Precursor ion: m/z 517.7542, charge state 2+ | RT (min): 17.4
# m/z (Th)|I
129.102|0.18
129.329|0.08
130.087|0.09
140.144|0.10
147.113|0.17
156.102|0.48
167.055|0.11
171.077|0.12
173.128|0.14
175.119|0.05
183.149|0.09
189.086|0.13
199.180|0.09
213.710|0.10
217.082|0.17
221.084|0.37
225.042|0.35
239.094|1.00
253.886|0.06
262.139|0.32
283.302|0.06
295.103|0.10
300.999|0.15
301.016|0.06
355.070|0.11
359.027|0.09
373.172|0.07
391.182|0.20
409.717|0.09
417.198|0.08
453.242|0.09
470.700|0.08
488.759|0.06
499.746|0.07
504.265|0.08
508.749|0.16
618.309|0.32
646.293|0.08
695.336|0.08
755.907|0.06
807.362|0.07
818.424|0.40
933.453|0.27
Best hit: TDK(lac)NLEDK
Certainty: fairly confident
Other possibilities: none found
PTMs: lactylation on K3; Calculated monoisotopic mass: 1033.4928 Da; Bonds covered: 7 of 7; Measured neutral mass: 1033.494 Da
Explained peaks:
147.11  y1
262.14  y2
391.18  y3
504.27  y4
618.31  y5
818.42  y6
409.72  y6++
933.45  y7
217.08  b2
417.20  b3
129.10  y1-H2O
130.09  y1-NH3
373.17  y3-H2O
189.09  a2
508.75  parent-H2O++

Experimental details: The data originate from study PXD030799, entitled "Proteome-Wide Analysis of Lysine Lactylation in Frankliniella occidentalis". Taxon: Frankliniella sp. BIOUG14947-G11. Recorded for this sample: material: whole insect; extract: anti-lactyllysine immunoaffinity enrichment. The peptides come from proteins digested with trypsin. Fragmentation by HCD; spectra measured on Q Exactive HF.